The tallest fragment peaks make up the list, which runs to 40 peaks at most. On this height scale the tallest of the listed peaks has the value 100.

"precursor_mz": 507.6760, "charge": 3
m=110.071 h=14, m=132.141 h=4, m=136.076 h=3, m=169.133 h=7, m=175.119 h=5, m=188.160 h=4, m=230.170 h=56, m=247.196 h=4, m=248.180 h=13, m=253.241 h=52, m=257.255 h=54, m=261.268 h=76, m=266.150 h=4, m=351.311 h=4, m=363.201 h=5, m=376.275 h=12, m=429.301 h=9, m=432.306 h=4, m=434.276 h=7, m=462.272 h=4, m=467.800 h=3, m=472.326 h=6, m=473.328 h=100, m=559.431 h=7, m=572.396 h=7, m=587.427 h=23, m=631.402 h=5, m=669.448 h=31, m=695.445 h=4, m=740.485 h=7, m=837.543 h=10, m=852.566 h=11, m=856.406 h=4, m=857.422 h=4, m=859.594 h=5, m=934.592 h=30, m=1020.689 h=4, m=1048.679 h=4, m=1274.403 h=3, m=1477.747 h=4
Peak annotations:
376.275,y(1)
473.328,y(2)
572.396,y(3)
669.448,y(4)
740.485,y(5)
837.543,y(6)
934.592,y(7)
467.800,y(7)++
587.427,b(1)
852.566,b(4)
559.431,a(1)
266.150,int(PPA)
363.201,int(PPAP)
462.272,int(PPAPV)
230.170,cleaved tag
Candidates, best first:
  (+229.16)-K(+229.16)PPAPVPK(+229.16) - 0.99
PTMs: a TMT 6/10/11-plex tag on the N-terminus, a TMT 6/10/11-plex tag on K1 and a TMT 6/10/11-plex tag on K8 | Elemental formula: C64[13C]12H128N13[15N]3O15 | Calculated mass: 1520.0059 Da | Precursor error: +0.2 ppm | Bonds covered: 7 of 7 | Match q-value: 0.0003 | Organism: Mytilus galloprovincialis | Measured neutral mass: 1520.006 Da | Residues the ladder does not order: none

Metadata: This one is from Mytilus galloprovincialis. Protease used: trypsin. Data acquired on LTQ Orbitrap Elite.